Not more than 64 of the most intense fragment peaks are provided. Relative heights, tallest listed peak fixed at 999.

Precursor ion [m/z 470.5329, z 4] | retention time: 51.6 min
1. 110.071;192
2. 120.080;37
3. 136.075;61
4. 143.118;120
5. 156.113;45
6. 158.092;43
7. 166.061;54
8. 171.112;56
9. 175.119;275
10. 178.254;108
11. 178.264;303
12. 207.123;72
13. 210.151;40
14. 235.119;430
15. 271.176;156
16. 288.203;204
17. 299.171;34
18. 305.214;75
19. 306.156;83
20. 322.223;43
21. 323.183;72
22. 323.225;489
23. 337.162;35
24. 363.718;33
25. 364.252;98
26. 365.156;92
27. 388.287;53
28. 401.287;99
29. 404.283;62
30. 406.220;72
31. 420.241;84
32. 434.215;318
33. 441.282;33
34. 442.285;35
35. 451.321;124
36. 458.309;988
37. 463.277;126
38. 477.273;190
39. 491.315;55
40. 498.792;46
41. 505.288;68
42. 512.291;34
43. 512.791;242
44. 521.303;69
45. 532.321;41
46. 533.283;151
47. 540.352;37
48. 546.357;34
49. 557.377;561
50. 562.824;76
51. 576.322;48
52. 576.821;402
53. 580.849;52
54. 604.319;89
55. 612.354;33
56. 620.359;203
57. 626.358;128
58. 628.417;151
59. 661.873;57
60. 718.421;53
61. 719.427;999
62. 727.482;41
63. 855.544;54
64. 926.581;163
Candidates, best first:
* (+304.21)-VSLDPHAQVAVGILR (near certain, 99%)
Modified residues: a TMTpro tag on the N-terminus
Theoretical neutral mass: 1878.1012 Da
Share of listed intensity explained: 72%
Cleavages seen: 13 of 14
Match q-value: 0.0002
Protein: Glycogen debranching enzyme (Agl, F8VPN4)
Protein's organism: Mus musculus
Observed mass: 1878.102 Da
Order taken from the database: L3-D4
Peaks accounted for: 110.071 -> H immonium; 143.118 -> int(VA-CO); 158.092 -> y1-NH3; 171.112 -> int(VA); 175.119 -> y1; 207.123 -> int(PH-CO); 235.119 -> int(PH); 271.176 -> y2-NH3; 288.203 -> y2; 299.171 -> int(AQV); 305.214 -> tag ion; 306.156 -> int(PHA); 337.162 -> int(HAQ); 401.287 -> y3; 404.283 -> b1; 434.215 -> int(PHAQ); 441.282 -> y4-NH3; 458.309 -> y4; 477.273 -> b6²⁺; 491.315 -> b2; 512.791 -> b7²⁺; 532.321 -> y10²⁺; 533.283 -> int(PHAQV); 540.352 -> y5-NH3; 557.377 -> y5; 576.821 -> b8²⁺; 580.849 -> y11²⁺; 604.319 -> int(PHAQVA); 626.358 -> b9²⁺; 628.417 -> y6; 661.873 -> b10²⁺; 719.427 -> b4; 727.482 -> y7; 855.544 -> y8; 926.581 -> y9

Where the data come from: The sample was obtained from Mus musculus. The sample: material: heart. Digestion protease: trypsin. The measurements used Orbitrap Fusion Lumos as the mass spectrometer and HCD for fragmentation.